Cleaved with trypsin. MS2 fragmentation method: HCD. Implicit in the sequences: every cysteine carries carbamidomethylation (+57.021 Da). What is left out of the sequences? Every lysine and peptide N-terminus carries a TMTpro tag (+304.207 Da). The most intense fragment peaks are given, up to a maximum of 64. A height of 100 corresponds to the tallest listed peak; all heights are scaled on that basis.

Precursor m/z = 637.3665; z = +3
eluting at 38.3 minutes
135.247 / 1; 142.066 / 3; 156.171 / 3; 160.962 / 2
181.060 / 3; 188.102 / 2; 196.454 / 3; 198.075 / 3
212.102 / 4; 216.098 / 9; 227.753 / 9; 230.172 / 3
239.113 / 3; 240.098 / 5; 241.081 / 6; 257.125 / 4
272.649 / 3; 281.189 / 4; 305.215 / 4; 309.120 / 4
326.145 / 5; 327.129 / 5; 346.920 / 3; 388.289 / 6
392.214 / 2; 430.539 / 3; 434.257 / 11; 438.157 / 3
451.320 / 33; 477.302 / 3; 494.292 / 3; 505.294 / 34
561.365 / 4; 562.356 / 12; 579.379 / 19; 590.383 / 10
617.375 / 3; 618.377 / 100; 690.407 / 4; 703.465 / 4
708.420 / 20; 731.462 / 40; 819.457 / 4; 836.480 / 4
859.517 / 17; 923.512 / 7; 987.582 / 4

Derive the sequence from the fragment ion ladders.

Precursor m/z 637.3665, charge 3+, neutral mass 1909.078 Da.

The y ions, taken from the C-terminus, build up from water plus a proton (19.018):
y1 451.320: +432.302 = K(+304.21)
y2 579.379: +128.059 = Q
y3 708.420: +129.041 = E
y4 836.480: +128.060 = Q
y5 923.512: +87.032 = S
Last y -> MH+ (whole peptide): 986.57 = a gap (residues unknown)

b series (read from the N-terminus; start 1.007, a proton):
b1 434.257: +433.250 = E with the terminal +304.21
b2 505.294: +71.037 = A
b3 618.377: +113.083 = L/I
b4 731.462: +113.085 = L/I
b5 859.517: +128.055 = Q
b6 987.582: +128.065 = Q

So the match is EALIQQSQEQK, and its mass works out to 1909.077 Da. Caveat: nothing in these steps tells L from I.

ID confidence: firm, 99%
Fragment ions:
* 188.102 = QS-28 internal
* 216.098 = QS internal
* 257.125 = QQ internal
* 305.215 = tag ion
* 434.257 = b1
* 451.320 = y1
* 477.302 = a2
* 505.294 = b2
* 561.365 = y2-18
* 562.356 = y2-17
* 579.379 = y2
* 590.383 = a3
* 618.377 = b3
* 690.407 = y3-18
* 703.465 = a4
* 708.420 = y3
* 731.462 = b4
* 819.457 = y4-17
* 836.480 = y4
* 859.517 = b5
* 923.512 = y5
* 987.582 = b6